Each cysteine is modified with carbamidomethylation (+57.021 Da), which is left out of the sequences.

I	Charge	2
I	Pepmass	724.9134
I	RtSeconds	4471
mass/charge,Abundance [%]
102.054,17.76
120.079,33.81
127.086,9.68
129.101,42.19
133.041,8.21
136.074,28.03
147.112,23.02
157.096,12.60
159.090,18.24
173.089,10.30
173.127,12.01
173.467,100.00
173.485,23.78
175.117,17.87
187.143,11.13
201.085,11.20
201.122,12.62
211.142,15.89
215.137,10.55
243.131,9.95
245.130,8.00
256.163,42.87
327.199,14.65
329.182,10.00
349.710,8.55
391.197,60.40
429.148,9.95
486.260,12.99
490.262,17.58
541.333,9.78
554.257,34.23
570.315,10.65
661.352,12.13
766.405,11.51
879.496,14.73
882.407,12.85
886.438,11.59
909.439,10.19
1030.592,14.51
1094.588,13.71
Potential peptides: {"VGVVSQLLVYPM[Oxidation]K": 0.99}
Chemical formula: C67H113N15O18S | Calculated mass: 1447.8109 Da | Backbone bonds with an ion: 8 of 12 | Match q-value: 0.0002 | Measured neutral mass: 1447.812 Da
Matched peaks:
* 129.101 = a(2)
* 136.074 = Y immonium
* 147.112 = y(1)
* 157.096 = b(2)
* 256.163 = b(3)
* 327.199 = y(3)-CH4SO
* 329.182 = internal-SQL
* 391.197 = y(3)
* 490.262 = y(4)-CH4SO
* 554.257 = y(4)
* 570.315 = b(6)
* 766.405 = y(6)
* 879.496 = y(7)
* 1094.588 = y(9)

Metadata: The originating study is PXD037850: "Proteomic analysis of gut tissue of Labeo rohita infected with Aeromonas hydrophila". Material from Labeo rohita was analysed. The sample: material: intestine tissue; treatment: vehicle (PBS injection); time: 48 hours post infection. The enzyme used for digestion was trypsin. MS2 spectra: HCD, acquired on Orbitrap Fusion.